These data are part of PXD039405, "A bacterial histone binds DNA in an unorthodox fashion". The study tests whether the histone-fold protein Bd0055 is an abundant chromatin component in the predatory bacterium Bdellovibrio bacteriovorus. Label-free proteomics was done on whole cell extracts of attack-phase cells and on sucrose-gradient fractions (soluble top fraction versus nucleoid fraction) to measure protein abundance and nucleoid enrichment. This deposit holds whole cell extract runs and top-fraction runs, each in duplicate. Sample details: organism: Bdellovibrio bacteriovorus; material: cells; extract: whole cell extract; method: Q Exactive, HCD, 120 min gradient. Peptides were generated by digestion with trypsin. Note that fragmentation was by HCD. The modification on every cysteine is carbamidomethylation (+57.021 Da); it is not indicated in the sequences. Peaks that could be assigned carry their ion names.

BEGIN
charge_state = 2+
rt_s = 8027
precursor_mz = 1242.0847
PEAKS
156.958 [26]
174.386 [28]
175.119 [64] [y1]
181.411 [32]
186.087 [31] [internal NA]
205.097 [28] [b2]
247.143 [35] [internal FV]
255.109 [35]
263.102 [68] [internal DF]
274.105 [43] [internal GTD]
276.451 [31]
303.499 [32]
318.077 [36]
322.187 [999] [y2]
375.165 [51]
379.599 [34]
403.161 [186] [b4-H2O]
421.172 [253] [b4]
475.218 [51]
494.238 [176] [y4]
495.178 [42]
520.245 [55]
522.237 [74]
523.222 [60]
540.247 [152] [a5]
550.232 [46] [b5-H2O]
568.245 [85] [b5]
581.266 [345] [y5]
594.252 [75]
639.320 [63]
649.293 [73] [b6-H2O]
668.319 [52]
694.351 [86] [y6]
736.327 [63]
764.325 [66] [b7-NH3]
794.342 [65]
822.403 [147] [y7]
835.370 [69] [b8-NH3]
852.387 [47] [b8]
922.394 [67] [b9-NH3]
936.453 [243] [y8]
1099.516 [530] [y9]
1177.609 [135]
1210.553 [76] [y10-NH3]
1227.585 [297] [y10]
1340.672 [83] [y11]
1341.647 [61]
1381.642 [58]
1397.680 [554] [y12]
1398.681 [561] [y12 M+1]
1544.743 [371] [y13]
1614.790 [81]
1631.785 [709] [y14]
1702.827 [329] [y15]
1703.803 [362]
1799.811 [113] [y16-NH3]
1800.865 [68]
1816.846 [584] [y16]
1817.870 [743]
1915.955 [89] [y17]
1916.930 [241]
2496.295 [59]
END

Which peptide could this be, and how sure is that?
FGTDFVNASFGLQYNQLSGDFR [near certain, 99%]

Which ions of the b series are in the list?
b2, b4, b5 and b8.

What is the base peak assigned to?
m/z 322.187: y2, the last 2 residues (FR), charge 1+.